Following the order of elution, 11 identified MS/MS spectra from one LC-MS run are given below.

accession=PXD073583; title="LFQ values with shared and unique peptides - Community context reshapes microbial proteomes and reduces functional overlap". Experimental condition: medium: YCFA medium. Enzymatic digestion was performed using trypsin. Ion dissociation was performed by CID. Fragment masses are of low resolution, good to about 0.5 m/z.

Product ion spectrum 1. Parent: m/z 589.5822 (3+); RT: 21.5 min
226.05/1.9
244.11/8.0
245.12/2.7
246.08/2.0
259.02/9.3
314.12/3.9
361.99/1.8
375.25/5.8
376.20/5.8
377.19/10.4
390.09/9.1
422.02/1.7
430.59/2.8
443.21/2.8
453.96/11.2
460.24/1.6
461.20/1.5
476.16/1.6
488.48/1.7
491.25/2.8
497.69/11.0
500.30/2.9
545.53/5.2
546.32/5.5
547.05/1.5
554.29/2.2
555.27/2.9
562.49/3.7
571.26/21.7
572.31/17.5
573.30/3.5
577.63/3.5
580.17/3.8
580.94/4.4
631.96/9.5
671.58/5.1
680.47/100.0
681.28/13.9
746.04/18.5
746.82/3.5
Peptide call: EM(ox)MPGDDDQKESNVR (confidence 0.95)
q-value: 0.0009
From protein: 1,4-alpha-glucan branching enzyme (SAMN02745229_00033, A0A1M5PM82)
Ion assignments:
259.02	b2-H2O
390.09	b3-H2O
453.96	y12^3+ or b8^2+
497.69	y13^3+
631.96	y11^2+
680.47	y12^2+
746.04	y13^2+

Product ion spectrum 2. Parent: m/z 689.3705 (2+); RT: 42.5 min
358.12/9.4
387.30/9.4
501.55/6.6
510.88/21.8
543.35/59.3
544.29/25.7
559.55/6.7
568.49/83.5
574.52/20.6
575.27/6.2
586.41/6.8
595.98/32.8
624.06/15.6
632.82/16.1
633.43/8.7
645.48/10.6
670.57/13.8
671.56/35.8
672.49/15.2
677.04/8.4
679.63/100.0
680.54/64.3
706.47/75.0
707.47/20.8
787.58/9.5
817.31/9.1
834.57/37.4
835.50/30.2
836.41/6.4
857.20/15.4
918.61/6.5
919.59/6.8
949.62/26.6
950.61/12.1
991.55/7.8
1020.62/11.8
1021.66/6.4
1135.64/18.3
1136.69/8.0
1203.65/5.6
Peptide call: LEDADKYGVVLR (confidence 0.99)
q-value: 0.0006
From protein: Cobalamin synthesis protein cobW C-terminal domain-containing protein (SAMN02745229_00430, A0A1M5SXG7)
Ion assignments:
358.12	b3
387.30	y3
510.88	y9^2+
543.35	y5
544.29	b5
559.55	y10-H2O^2+
568.49	y10^2+
624.06	y11-H2O^2+
632.82	y11^2+
706.47	y6
707.47	y6 M+1
834.57	y7
949.62	y8
950.61	y8 M+1
991.55	b9
1020.62	y9
1021.66	y9 M+1
1135.64	y10
1136.69	y10 M+1
1203.65	b11

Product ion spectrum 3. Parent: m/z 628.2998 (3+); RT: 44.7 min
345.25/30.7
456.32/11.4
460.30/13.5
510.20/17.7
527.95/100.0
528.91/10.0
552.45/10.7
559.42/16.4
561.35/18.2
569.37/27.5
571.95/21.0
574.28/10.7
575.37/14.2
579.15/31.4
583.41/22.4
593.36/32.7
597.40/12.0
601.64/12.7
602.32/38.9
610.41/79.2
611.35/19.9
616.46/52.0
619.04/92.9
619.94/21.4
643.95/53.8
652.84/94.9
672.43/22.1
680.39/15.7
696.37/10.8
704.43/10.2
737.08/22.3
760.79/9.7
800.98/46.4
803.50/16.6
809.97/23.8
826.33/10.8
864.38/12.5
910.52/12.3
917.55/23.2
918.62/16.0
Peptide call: TYGASVTPSPSMETEIGR (confidence 0.90)
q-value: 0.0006
From protein: Tryptophan synthase beta chain (trpB, A0A1M5W8N4)
Ion assignments:
345.25	y3
456.32	y4-H2O
510.20	y9^2+
561.35	b6-H2O
575.37	y5
579.15	b6
602.32	y11^2+
652.84	y12^2+
680.39	b7
696.37	b14-H2O^2+
704.43	y6
809.97	y16^2+
826.33	b16^2+
864.38	b9

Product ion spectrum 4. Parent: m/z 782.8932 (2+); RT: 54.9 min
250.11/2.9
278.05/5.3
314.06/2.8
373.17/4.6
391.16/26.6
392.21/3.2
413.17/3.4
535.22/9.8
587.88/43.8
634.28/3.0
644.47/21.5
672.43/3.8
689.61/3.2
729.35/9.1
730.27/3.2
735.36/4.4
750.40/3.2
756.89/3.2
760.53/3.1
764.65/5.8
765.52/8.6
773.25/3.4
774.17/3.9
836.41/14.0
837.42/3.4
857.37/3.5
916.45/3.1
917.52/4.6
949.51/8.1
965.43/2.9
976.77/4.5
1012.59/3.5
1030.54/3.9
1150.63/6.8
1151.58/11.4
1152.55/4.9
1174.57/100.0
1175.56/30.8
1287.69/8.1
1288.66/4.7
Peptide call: NYLPQITTVNMDR (confidence 0.99)
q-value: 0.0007
From protein: Diguanylate cyclase (GGDEF) domain-containing protein (SAMN02745229_01050, A0A1M5WKE3)
Ion assignments:
250.11	a2
278.05	b2
373.17	b3-H2O
391.16	b3
392.21	b3 M+1
535.22	y4
587.88	y10^2+
634.28	y5
644.47	y11^2+
729.35	b6
730.27	b6 M+1
735.36	y6
836.41	y7
837.42	y7 M+1
949.51	y8
1012.59	b9-H2O
1030.54	b9
1174.57	y10
1175.56	y10 M+1
1287.69	y11
1288.66	y11 M+1

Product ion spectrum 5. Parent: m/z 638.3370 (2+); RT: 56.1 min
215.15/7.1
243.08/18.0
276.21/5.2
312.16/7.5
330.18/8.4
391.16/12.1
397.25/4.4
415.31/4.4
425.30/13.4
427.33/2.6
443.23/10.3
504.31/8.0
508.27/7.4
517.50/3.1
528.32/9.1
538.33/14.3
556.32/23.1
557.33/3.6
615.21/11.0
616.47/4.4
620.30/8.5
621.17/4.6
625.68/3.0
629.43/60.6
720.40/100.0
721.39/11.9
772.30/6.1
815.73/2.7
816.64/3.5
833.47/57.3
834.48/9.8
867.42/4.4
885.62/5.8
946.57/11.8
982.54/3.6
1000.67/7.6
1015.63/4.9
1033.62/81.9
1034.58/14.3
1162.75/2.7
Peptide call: LESLISEIDEK (confidence 0.99)
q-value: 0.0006
From protein: Arginine--tRNA ligase (argS, A0A1M5ZLJ9)
Ion assignments:
215.15	a2
243.08	b2
276.21	y2
312.16	b3-H2O
330.18	b3
391.16	y3
415.31	a4
425.30	b4-H2O
443.23	b4
504.31	y4
508.27	y9-H2O^2+
517.50	y9^2+
528.32	a5
538.33	b5-H2O
556.32	b5
557.33	b5 M+1
616.47	y5-NH3
629.43	parent-H2O^2+
720.40	y6
721.39	y6 M+1
772.30	b7
833.47	y7
834.48	y7 M+1
867.42	b8-H2O
885.62	b8
946.57	y8
982.54	b9-H2O
1000.67	b9
1015.63	y9-H2O
1033.62	y9
1034.58	y9 M+1
1162.75	y10

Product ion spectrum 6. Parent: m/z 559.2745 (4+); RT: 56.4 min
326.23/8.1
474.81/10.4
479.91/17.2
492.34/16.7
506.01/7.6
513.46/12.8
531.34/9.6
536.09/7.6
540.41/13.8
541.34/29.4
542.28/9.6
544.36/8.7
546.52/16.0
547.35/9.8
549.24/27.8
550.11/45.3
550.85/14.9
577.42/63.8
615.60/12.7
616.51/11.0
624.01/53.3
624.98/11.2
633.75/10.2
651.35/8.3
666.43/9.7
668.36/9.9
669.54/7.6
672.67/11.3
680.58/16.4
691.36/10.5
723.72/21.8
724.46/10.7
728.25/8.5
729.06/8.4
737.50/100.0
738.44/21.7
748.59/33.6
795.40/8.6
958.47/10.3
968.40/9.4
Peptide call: INNPNDANDLGIGMVHQHFK (confidence 0.90)
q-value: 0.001
From protein: Simple sugar transport system ATP-binding protein (SAMN02745229_00492, A0A1M5T559)
Ion assignments:
492.34	y8^2+
536.09	b5-NH3
541.34	b10^2+ or y4-H2O
577.42	y10^2+
633.75	y11^2+
651.35	b6-NH3
668.36	b6
691.36	y12^2+
748.59	y13^2+
795.40	y6
968.40	b9

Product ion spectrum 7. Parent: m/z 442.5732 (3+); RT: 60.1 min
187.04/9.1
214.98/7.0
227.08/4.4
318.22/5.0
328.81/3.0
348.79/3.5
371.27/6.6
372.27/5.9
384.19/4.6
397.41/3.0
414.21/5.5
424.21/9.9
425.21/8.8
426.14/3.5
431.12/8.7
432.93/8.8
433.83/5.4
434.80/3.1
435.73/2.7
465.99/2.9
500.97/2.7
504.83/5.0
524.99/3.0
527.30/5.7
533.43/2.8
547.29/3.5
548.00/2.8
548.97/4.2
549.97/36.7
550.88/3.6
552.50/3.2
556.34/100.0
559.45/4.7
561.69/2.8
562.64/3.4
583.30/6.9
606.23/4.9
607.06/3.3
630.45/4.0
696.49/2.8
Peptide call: DVPDGVLAQLGNK (confidence 0.99)
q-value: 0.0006
From protein: Helicase HerA-like C-terminal domain-containing protein (SAMN02745229_01983, A0A1M5Z3N8)
Ion assignments:
187.04	a2
214.98	b2
318.22	y3
431.12	y4
556.34	y11^2+
559.45	y5
583.30	b6
630.45	y6
696.49	b7

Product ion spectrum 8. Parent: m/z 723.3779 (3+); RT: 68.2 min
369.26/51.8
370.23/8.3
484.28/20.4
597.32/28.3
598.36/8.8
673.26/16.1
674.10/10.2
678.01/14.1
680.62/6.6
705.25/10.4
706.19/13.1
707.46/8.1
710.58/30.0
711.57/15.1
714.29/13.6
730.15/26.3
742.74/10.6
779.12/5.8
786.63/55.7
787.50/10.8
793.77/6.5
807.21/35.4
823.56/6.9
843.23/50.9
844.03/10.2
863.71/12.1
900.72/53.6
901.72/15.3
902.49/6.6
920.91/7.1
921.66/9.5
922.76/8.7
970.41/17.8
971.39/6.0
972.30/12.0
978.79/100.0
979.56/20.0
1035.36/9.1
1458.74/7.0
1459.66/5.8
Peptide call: VLDDIEERPDYIILDPPR (confidence 0.99)
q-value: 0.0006
From protein: 23S rRNA (Uracil-5-)-methyltransferase RumA (SAMN02745229_03343, A0A1M6CH94)
Ion assignments:
369.26	y3
370.23	y3 M+1
484.28	y4
597.32	y5
598.36	y5 M+1
673.26	b11^2+
678.01	y11^2+
710.58	y6
711.57	y6 M+1
730.15	b12^2+
742.74	y12^2+
786.63	b13^2+
807.21	y13^2+
823.56	y7
843.23	b14^2+
863.71	y14^2+
900.72	b15^2+
920.91	y15^2+
970.41	b8
971.39	b8 M+1
978.79	y16^2+
1035.36	y17^2+
1458.74	b12
1459.66	b12 M+1

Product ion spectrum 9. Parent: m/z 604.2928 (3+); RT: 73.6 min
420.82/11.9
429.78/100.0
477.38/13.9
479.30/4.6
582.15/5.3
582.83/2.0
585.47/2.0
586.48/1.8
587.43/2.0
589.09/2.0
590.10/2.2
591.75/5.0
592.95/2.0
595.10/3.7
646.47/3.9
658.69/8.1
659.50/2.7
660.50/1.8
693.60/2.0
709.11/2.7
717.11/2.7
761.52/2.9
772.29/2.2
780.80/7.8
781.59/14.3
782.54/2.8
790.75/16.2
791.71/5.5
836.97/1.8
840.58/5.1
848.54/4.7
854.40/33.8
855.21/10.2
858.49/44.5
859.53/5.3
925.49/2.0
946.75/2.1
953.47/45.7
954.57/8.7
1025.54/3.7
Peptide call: WIEFDYVPDETQIR (confidence 0.90)
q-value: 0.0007
From protein: Cobalamin synthesis protein cobW C-terminal domain-containing protein (SAMN02745229_00430, A0A1M5SXG7)
Ion assignments:
420.82	y7-H2O^2+
429.78	y7^2+
477.38	b7^2+
479.30	y8^2+
646.47	y5
761.52	y6
854.40	b6
855.21	b6 M+1
858.49	y7
859.53	y7 M+1
953.47	b7
954.57	b7 M+1

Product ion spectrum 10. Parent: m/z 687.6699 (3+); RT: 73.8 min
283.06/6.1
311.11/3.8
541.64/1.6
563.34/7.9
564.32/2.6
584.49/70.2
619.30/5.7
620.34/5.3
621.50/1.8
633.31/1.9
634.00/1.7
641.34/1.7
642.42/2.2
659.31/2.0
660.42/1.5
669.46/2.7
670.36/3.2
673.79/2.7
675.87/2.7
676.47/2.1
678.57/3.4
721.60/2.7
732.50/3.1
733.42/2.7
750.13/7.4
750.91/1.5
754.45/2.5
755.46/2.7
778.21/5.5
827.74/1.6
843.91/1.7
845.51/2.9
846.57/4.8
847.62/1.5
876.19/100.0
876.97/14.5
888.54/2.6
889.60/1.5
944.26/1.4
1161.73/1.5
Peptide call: YFPVLDEDDKYIGMISR (confidence 0.99)
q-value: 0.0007
From protein: inorganic diphosphatase (SAMN02745229_00375, A0A1M5SRM7)
Ion assignments:
283.06	a2
311.11	b2
563.34	y5
564.32	y5 M+1
584.49	y15^3+
659.31	y6-NH3
676.47	y6
721.60	y12^2+
750.13	b12^2+
876.19	y15^2+

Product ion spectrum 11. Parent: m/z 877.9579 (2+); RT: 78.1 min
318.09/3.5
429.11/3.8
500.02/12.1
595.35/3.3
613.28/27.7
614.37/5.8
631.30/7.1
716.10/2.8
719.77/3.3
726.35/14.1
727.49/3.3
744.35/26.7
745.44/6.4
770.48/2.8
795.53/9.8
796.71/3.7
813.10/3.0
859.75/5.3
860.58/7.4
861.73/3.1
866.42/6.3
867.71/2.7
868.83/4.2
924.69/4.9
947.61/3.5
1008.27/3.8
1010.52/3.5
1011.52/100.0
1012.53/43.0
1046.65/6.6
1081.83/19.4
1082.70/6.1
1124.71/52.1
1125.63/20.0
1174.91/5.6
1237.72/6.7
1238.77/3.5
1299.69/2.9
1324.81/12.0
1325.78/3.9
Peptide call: DMALSILPYLM(ox)TTAAK (confidence 0.90)
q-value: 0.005
From protein: Threonine synthase (SAMN02745229_03734, A0A1M6EI46)
Ion assignments:
318.09	b3
613.28	b6-H2O
614.37	b6-H2O M+1
631.30	b6
726.35	b7-H2O
727.49	b7-H2O M+1
744.35	b7
745.44	b7 M+1
1011.52	y9
1012.53	y9 M+1
1124.71	y10
1125.63	y10 M+1
1237.72	y11
1238.77	y11 M+1
1324.81	y12
1325.78	y12 M+1